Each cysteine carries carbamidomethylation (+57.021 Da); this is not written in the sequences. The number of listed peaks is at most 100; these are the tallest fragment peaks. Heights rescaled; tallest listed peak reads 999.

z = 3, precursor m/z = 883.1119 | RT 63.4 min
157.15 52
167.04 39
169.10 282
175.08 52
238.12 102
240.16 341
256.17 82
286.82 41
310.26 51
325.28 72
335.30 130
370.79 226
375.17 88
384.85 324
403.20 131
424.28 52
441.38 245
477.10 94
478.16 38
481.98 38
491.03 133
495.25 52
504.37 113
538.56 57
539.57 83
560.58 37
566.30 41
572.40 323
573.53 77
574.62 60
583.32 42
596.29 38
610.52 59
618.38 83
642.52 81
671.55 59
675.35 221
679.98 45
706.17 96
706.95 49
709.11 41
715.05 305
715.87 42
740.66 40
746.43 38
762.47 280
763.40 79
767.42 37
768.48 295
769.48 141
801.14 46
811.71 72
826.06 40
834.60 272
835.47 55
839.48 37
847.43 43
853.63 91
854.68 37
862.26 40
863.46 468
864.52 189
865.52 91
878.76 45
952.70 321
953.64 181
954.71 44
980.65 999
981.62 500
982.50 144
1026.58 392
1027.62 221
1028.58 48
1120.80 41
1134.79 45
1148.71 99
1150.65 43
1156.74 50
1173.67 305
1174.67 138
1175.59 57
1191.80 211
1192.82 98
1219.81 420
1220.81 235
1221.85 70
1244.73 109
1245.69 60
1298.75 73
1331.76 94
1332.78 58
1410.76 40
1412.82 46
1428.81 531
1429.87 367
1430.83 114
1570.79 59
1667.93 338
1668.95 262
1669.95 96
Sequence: REASQPVLVPAAPSAFYTSGNTGGNR
Confidence in the match: 99%
Alternative assignments: none close
Modified residues: none; Chemical formula: C114H179N35O38; Calculated monoisotopic mass: 2646.3150 Da; Error: -0.4 ppm; Intensity explained: 71%; Bonds covered: 19 of 25; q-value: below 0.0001; Organism: Toxoplasma gondii; Order not fixed by the main ion series: R1-Q5, G23-N25
Marked peaks: 175.08 is y1 +R, 403.20 is y4 +GGN, 504.37 is y5 +T, 618.38 is y6 +N, 675.35 is y7 +G, 762.47 is y8 +S, 863.46 is y9 +T, 1026.58 is y10 +Y, 1173.67 is y11 +F, 1244.73 is y12 +A, 1331.76 is y13 +S, 1428.81 is y14 +P, 715.05 is y14++, 1570.79 is y16 +AA, 1667.93 is y17 +P, 834.60 is y17++, 572.40 is b5, 286.82 is b5++, 335.30 is b6++ +P, 768.48 is b7 +V, 384.85 is b7++, 441.38 is b8++ +L, 980.65 is b9 +V, 491.03 is b9++, 539.57 is b10++ +P, 1148.71 is b11 +A, 1219.81 is b12 +A, 610.52 is b12++, 811.71 is b16++, 157.15 is y1-H2O, 1410.76 is y14-H2O, 706.17 is y14-H2O++, 853.63 is a8, 952.70 is a9, 1120.80 is a11, 1191.80 is a12, 573.53 is b5 isotope, 763.40 is y8 isotope, 769.48 is b7 isotope, 981.62 is b9 isotope, 1027.62 is y10 isotope, 1174.67 is y11 isotope, 1220.81 is b12 isotope, 1245.69 is y12 isotope, 1332.78 is y13 isotope, 1429.87 is y14 isotope, 1668.95 is y17 isotope

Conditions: This sample is of Toxoplasma gondii origin. The proteins had been digested by trypsin. Data were collected on Orbitrap Eclipse. MS2 resolution: low (0.5 m/z tolerance).